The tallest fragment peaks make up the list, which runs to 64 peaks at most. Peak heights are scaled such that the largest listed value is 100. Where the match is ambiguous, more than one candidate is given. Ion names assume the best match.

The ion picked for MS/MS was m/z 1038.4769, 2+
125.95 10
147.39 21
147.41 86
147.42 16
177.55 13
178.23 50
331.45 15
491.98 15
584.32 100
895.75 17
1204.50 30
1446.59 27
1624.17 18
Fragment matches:
584.32,y5
1204.50,y11
1446.59,y13
Best hit: SSSVGVLNQSDSESDPQPSR 0.60 / something else 0.40
Neutral mass: 2074.939 Da

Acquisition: The study covers Spodoptera frugiperda and Trichoplusia ni. Sample details: strain: High Five; material: cells; extract: tryptic peptides, high pH reversed-phase prefractionated; method: MaxQuant Andromeda peak list, HCD FTMS. The digesting enzyme was trypsin. Fragment m/z values are singly charged equivalents where a charge could be assigned, and as recorded otherwise.